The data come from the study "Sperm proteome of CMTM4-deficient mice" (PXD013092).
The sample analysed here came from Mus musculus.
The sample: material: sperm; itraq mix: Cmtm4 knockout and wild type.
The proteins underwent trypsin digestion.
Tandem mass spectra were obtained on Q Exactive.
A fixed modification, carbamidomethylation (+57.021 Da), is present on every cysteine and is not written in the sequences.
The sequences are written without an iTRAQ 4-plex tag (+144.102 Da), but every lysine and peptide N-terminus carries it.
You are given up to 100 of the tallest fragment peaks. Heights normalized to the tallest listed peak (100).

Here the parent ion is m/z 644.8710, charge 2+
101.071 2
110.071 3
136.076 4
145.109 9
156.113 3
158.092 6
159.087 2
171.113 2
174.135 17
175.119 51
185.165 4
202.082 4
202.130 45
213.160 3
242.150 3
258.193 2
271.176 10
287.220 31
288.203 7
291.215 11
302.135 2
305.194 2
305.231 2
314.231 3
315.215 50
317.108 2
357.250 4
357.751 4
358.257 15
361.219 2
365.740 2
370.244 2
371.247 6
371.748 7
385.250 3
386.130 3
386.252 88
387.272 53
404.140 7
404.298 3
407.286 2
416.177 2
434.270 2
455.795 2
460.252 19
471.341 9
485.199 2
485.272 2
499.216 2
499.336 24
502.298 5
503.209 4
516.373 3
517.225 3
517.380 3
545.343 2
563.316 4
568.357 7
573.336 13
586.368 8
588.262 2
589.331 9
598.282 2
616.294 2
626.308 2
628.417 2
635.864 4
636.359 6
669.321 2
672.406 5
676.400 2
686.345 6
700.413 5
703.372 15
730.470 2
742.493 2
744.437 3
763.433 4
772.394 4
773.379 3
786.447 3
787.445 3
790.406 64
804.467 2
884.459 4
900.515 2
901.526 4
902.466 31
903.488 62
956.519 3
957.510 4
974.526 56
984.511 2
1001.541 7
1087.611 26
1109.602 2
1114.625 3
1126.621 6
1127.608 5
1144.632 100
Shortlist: {"GLALSNSDVIR": 0.99}
PTMs: only the fixed ones; Theoretical neutral mass: 1287.7268 Da; Precursor mass error: +0.5 ppm; Cleavages seen: 10 of 10; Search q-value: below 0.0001; Organism: Mus musculus; Precursor neutral mass: 1287.727 Da; Order not shown by the fragments: none
What each peak is:
145.11 → whole tag
158.09 → y(1)-17
174.14 → a(1)
175.12 → y(1)
185.17 → int(VI-28)
202.08 → int(SN)
202.13 → b(1)
213.16 → int(VI)
271.18 → y(2)-17
287.22 → a(2)
288.20 → y(2)
302.14 → int(SDV)
315.22 → b(2)
317.11 → int(NSD)
358.26 → a(3)
370.24 → y(3)-17
386.25 → b(3)
387.27 → y(3)
404.14 → int(SNSD)
416.18 → int(NSDV)
471.34 → a(4)
485.27 → y(4)-17
499.34 → b(4)
502.30 → y(4)
568.36 → b(5)-18
586.37 → b(5)
589.33 → y(5)
635.86 → parent-18(2+)
636.36 → parent-17(2+)
686.35 → y(6)-17
700.41 → b(6)
703.37 → y(6)
772.39 → y(7)-18
773.38 → y(7)-17
787.45 → b(7)
790.41 → y(7)
884.46 → b(8)-18
902.47 → b(8)
903.49 → y(8)
956.52 → y(9)-18
974.53 → y(9)
984.51 → b(9)-17
1001.54 → b(9)
1087.61 → y(10)
1114.63 → b(10)